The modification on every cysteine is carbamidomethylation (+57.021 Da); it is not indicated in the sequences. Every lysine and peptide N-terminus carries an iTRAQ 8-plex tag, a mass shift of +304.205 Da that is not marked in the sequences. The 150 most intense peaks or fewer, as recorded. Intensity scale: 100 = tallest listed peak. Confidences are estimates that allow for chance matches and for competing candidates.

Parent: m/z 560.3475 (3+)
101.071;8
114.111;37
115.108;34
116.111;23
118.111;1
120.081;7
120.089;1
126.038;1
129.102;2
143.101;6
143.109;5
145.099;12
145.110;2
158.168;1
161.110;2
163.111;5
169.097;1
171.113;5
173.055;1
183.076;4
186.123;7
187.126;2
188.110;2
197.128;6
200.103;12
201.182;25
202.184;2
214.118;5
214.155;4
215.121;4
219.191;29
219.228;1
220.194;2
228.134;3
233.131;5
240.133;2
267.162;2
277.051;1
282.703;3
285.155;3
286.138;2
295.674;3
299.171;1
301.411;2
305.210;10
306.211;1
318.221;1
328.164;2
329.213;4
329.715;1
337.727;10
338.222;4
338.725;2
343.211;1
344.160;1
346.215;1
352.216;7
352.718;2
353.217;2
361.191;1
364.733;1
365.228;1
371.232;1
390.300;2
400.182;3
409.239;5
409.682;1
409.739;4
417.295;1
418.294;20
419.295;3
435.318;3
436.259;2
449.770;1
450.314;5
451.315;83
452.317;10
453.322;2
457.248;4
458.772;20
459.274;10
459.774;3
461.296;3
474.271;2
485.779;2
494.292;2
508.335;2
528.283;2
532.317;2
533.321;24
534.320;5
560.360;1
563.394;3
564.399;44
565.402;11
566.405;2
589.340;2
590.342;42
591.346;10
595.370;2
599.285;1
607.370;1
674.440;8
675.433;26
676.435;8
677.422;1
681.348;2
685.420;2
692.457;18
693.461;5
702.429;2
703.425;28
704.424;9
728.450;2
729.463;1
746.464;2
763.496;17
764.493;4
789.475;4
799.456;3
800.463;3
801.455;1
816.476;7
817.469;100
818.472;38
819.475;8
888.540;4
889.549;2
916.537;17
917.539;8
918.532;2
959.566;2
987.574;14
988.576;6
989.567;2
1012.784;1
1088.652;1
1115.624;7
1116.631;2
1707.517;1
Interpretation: LDGLNVAQIK
Confidence: very strong, 99%
Molecular formula: C61[13C]14H131N19[15N]2O21
Calculated mass: 1678.0239 Da
Error: -1.9 ppm
Intensity explained: 72%
Cleavages seen: 9 of 9
Precursor neutral mass: 1678.021 Da
Residues the ladder does not order: none
Assignments:
451.315	y1
564.399	y2
282.703	y2++
692.457	y3
763.496	y4
418.294	b1
533.321	b2
590.342	b3
703.425	b4
817.469	b5
916.537	b6
987.574	b7
1115.624	b8
675.433	y3-NH3
338.222	y3-NH3++
746.464	y4-NH3
685.420	b4-H2O
799.456	b5-H2O
390.300	a1
789.475	a5
888.540	a6
171.113	internal GL
173.055	internal DG
186.123	internal NV-CO
200.103	internal AQ
214.118	internal NV
228.134	internal LN
285.155	internal GLN
286.138	internal DGL
299.171	internal VAQ
400.182	internal DGLN
101.071	imm(Q)
305.210	cleaved tag
114.111	reporter ion
115.108	reporter ion
116.111	reporter ion
118.111	reporter ion
187.126	internal NV-CO isotope
306.211	cleaved tag isotope
338.725	y3-NH3++ isotope
419.295	b1 isotope
452.317	y1 isotope
453.322	y1 2nd isotope
534.320	b2 isotope
565.402	y2 isotope
566.405	y2 2nd isotope
591.346	b3 isotope
676.435	y3-NH3 isotope
693.461	y3 isotope
704.424	b4 isotope
764.493	y4 isotope
800.463	b5-H2O isotope
818.472	b5 isotope
819.475	b5 2nd isotope
889.549	a6 isotope
917.539	b6 isotope
988.576	b7 isotope
1116.631	b8 isotope

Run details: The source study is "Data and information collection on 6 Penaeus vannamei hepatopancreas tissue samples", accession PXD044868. The analysed material came from Penaeus vannamei. Recorded for this sample: material: hepatopancreas; treatment: white spot syndrome virus infection; time: 12 h post infection. Cleaved with trypsin. Spectra were acquired on Q Exactive HF.